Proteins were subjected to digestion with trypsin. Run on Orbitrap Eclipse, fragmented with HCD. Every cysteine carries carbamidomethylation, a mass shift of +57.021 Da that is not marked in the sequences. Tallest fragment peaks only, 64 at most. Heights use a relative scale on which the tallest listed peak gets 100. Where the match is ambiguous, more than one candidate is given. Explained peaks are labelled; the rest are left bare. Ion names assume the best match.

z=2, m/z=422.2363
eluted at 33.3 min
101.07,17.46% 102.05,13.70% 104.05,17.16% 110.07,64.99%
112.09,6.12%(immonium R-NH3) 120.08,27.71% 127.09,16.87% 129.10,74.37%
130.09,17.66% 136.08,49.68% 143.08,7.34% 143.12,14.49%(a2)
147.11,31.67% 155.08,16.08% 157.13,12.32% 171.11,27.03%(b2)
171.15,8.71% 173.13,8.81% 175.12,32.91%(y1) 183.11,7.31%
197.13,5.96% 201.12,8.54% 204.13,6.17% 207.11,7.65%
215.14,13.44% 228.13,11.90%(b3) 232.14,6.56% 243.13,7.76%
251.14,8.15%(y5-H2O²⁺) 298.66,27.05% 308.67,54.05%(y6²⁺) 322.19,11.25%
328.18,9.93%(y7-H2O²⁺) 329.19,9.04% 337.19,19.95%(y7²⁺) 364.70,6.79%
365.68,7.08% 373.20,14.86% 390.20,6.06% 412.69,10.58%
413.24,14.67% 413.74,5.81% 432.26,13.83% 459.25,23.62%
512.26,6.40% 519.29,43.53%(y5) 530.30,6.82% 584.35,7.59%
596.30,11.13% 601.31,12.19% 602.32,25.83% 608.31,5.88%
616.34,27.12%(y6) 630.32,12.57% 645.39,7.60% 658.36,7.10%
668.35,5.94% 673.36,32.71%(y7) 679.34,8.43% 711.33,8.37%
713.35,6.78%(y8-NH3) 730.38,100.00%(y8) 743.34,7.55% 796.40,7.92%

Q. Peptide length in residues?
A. The peptide has 9 residues.

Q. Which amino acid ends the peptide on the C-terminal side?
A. The residue is arginine (R).

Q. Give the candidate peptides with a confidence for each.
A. LGGPSGSLR (prob. 99%)